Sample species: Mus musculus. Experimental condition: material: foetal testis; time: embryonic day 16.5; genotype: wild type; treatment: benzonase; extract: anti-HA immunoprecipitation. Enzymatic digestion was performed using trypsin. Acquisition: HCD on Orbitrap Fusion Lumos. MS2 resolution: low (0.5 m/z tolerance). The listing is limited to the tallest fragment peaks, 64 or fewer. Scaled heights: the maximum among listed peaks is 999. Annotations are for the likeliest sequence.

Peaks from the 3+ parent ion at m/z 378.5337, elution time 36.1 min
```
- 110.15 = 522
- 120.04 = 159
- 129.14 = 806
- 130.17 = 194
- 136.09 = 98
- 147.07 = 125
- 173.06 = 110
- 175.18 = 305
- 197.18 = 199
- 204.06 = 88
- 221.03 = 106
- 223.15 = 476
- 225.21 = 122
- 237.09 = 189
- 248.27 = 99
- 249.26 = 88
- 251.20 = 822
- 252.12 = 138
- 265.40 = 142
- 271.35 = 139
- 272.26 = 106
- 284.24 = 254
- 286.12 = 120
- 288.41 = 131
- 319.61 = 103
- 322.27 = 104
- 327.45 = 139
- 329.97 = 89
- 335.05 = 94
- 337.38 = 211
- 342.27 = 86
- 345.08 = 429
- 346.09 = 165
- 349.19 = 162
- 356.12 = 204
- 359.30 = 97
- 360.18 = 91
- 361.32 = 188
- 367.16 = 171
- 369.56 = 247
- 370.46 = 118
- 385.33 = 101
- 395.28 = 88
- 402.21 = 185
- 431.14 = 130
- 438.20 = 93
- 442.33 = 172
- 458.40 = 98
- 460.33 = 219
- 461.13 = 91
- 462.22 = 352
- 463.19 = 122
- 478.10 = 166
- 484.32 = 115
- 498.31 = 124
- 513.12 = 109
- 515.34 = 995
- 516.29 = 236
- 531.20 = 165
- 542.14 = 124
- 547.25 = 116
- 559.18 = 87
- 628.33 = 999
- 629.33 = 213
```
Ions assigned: 110.15: immonium H | 129.14: y1-H2O | 147.07: y1 | 223.15: a2 | 251.20: b2 | 284.24: y2 | 288.41: b5²⁺ | 431.14: y3 | 442.33: y7²⁺ | 462.22: b4 | 463.19: b4 iso1 | 559.18: y4
Match: HLPNLQM[+15.9949]HK (prob. 0.90)
Mods: oxidation on M7
Molecular formula: C49H80N16O13S
Calculated mass: 1132.5811 Da
Share of listed intensity explained: 30%
Bonds covered: 6 of 8
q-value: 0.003
Order taken from the database: H1-L2, P3-N4